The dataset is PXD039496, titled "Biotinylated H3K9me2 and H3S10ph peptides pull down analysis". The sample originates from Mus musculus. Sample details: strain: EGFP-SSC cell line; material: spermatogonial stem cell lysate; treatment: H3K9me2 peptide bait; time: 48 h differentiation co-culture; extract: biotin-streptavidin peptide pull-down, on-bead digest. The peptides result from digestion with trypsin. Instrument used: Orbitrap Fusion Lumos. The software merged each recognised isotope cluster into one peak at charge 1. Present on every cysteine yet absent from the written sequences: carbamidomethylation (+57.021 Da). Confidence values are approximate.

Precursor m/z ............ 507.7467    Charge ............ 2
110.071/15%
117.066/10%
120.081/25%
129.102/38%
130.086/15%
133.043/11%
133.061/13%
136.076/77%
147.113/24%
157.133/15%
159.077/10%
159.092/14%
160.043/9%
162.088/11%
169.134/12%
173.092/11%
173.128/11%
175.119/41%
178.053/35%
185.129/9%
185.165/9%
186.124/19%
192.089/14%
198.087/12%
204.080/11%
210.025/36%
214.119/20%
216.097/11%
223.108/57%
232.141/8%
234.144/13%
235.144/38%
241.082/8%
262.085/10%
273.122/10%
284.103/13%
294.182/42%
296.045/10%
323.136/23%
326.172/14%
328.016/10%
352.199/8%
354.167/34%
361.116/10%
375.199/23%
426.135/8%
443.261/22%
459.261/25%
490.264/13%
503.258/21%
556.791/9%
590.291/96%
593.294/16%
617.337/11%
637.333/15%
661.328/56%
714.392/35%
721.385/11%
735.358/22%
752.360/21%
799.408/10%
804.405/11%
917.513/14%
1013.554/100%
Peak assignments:
m/z 175.119: y1
m/z 375.199: y3
m/z 503.258: y4
m/z 590.291: y5
m/z 661.328: y6
m/z 241.082: b2
m/z 354.167: b3
m/z 326.172: a3
Best match: (-17.03)-QELASQAER
Certainty: 99%
Modified residues: cyclisation to pyroglutamate on the N-terminus | Calculated monoisotopic mass: 1013.4778 Da | Error: +1.0 ppm | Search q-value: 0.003 | From protein: Nuclear mitotic apparatus protein 1 (Numa1, E9Q7G0) | Species: Mus musculus | Residues whose order the peaks leave open: Q1-E2, A7-E8